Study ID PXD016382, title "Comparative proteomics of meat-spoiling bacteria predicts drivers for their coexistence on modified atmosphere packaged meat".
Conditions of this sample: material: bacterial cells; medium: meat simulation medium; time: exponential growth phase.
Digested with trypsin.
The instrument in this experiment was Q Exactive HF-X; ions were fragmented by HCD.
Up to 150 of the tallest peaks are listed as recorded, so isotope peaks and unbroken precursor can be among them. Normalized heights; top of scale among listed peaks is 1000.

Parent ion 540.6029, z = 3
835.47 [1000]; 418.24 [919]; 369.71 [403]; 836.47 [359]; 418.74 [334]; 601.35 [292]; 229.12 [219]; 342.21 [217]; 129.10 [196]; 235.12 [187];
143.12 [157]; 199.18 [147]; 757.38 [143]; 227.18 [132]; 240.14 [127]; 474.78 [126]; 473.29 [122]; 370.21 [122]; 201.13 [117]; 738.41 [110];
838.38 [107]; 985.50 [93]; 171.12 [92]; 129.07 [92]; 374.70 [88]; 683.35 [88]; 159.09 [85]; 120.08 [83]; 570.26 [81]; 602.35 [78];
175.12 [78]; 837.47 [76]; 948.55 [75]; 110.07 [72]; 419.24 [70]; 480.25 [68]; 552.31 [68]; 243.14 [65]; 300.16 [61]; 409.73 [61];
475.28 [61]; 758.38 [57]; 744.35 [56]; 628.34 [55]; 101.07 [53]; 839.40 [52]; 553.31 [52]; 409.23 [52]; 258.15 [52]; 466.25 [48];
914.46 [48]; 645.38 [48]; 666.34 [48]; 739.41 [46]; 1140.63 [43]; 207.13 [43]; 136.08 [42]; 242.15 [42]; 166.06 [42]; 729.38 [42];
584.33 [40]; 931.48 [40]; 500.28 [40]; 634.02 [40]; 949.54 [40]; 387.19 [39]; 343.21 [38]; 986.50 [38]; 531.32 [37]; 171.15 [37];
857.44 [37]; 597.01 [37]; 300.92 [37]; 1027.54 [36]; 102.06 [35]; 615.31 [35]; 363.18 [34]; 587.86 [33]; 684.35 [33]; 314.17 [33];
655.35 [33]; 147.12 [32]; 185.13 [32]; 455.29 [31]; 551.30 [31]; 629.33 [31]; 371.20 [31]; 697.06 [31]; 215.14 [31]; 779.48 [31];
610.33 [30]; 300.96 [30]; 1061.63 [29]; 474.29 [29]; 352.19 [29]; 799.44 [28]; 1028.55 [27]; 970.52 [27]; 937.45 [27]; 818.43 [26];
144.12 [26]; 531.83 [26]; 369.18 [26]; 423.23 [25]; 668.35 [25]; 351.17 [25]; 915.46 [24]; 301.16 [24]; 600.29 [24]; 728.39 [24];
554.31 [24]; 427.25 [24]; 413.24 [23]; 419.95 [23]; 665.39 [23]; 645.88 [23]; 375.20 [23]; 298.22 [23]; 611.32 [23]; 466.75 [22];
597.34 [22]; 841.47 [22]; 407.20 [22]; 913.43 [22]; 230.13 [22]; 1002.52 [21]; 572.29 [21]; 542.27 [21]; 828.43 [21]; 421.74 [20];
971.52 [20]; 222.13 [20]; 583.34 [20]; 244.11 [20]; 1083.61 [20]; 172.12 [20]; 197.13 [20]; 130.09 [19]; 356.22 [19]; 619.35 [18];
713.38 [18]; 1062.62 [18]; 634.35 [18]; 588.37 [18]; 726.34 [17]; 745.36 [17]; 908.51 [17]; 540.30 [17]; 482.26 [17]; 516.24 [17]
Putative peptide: KYDYIVGDWGFEK 90%
Modifications: none | Molecular formula: C78H106N16O22 | Monoisotopic mass: 1618.7668 Da | Explained intensity: 11% | Bond coverage: 8 of 12 | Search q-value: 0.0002 | Source protein: DUF1027 domain-containing protein (BTBSAS_10106, A0A1D2LL36) | Organism: Brochothrix thermosphacta | Observed mass: 1618.787 Da | Stretches of unproven order: K1-D3, G7-D8, F11-E12
Fragment matches: y1 147.12; y3 423.23; y4 480.25; y5 666.34; y7 838.38; y8 937.45; b3 407.20; b4 570.26; b5 683.35; y1-H2O 129.10; y1-NH3 130.09; y2-H2O 258.15; a4 542.27; a5 655.35; Imm-E 102.06; Imm-F 120.08; Imm-Y 136.08; Imm-W 159.09; b5 M+1 684.35